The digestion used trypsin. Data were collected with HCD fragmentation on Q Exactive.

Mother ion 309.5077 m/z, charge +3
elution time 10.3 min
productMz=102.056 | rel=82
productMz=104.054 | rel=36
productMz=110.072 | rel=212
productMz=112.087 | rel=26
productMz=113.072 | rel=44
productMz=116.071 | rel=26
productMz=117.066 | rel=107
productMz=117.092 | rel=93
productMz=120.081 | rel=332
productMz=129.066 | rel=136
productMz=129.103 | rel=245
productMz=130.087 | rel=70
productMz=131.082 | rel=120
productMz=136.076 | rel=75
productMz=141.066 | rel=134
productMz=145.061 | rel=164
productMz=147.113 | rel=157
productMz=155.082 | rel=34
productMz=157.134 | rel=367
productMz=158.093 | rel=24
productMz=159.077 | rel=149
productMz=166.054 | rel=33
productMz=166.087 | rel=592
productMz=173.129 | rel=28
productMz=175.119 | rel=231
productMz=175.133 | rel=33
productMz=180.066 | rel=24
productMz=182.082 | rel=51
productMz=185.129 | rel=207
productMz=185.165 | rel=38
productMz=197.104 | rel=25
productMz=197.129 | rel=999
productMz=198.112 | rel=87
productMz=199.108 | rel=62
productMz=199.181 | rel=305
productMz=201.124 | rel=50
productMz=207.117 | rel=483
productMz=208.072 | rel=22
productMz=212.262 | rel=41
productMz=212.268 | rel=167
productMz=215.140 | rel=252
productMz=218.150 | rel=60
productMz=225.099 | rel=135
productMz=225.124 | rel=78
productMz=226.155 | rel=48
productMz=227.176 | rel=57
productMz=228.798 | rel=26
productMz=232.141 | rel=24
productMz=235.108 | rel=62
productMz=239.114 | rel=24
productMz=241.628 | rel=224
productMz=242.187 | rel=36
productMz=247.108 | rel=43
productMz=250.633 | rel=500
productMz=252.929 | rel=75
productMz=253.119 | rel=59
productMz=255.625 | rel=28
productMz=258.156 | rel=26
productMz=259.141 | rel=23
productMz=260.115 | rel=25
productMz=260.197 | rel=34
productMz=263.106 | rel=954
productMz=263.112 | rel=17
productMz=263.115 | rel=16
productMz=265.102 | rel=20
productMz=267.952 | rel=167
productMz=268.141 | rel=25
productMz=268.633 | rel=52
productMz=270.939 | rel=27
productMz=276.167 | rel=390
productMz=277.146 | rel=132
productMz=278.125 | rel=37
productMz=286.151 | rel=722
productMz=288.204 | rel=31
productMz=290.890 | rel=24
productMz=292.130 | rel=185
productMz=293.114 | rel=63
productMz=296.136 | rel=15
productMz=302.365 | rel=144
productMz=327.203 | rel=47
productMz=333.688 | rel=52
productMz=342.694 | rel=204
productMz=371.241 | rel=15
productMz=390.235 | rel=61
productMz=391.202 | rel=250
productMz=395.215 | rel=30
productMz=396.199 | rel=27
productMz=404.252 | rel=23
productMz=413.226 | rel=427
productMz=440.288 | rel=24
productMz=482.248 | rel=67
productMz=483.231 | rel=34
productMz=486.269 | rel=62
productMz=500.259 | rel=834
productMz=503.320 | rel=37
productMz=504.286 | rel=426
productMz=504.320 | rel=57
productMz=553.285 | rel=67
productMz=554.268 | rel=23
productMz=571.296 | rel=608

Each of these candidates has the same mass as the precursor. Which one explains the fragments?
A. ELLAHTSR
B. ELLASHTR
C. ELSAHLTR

B, ELLASHTR. b and y ions matched in the spectrum: 6 for A, 9 for B and 3 for C.

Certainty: 99%
Identified fragments: 175.119 is y1 | 276.167 is y2 | 413.226 is y3 | 207.117 is y3^2 | 500.259 is y4 | 250.633 is y4^2 | 571.296 is y5 | 286.151 is y5^2 | 342.694 is y6^2 | 228.798 is y6^3 | 158.093 is y1-17 | 258.156 is y2-18 | 259.141 is y2-17 | 395.215 is y3-18 | 396.199 is y3-17 | 198.112 is y3-18^2 | 482.248 is y4-18 | 483.231 is y4-17 | 241.628 is y4-18^2 | 553.285 is y5-18 | 554.268 is y5-17 | 277.146 is y5-18^2 | 333.688 is y6-18^2 | 390.235 is y7-18^2 | 225.124 is b2-18 | 102.056 is a1 | 215.140 is a2 | 131.082 is AS-28 internal | 141.066 is AS-18 internal | 157.134 is LA-28 internal | 159.077 is AS internal | 185.129 is LA internal | 197.104 is SH-28 internal | 199.181 is LL-28 internal | 225.099 is SH internal | 227.176 is LL internal | 239.114 is HT internal | 278.125 is ASH-18 internal | 296.136 is ASH internal | 110.072 is imm H | 112.087 is imm R-17